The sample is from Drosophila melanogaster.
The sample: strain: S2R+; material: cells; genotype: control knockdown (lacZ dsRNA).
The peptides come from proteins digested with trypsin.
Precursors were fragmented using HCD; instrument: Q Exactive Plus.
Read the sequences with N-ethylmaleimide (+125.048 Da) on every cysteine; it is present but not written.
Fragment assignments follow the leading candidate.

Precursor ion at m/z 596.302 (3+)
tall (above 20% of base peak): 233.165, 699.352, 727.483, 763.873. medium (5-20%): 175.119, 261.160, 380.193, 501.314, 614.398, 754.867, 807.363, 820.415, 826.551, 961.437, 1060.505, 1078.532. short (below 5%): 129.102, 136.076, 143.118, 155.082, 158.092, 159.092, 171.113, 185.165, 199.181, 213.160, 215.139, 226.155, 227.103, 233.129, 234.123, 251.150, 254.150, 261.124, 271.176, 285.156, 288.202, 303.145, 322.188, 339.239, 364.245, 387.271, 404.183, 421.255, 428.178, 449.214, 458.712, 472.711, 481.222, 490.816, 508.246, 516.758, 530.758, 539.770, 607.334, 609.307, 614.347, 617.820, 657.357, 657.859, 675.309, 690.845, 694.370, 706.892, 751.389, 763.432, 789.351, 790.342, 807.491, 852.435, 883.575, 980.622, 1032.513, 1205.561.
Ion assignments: 175.12 (y1 +R), 322.19 (y2 +F), 421.26 (y3 +V), 607.33 (y4 +W), 694.37 (y5 +S), 751.39 (y6 +G), 852.44 (y7 +T), 1078.53 (y9 +PE), 539.77 (y9^2), 617.82 (y10^2 +R), 699.35 (y11^2 +Y), 763.87 (y12^2 +E), 820.42 (y13^2 +I), 261.16 (b2 +FI), 158.09 (y1-NH3), 609.31 (y10-NH3^2), 690.85 (y11-NH3^2), 754.87 (y12-H2O^2), 675.31 (b11-NH3^2), 233.17 (a2), 227.10 (PE internal), 449.21 (EYR internal), 136.08 (imm. Y), 159.09 (imm. W)
Match: FIEYRPETGSWVFR (99%)
PTMs: none; Formula: C85H119N21O22; Intensity explained: 59%; Backbone bonds with an ion: 12 of 13; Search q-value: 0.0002; Order taken from the database: P6-E7
Probable co-eluting peptide: LHEPESNPGVILNVLR, 3+, precursor 596.33. Ions: 251.15 (b2), 288.20 (y2), 380.19 (b3), 387.27 (y3), 501.31 (y4), 614.40 (y5), 727.48 (y6), 807.36 (b7), 826.55 (y7), 883.58 (y8), 961.44 (b9), 980.62 (y9), 1060.51 (b10)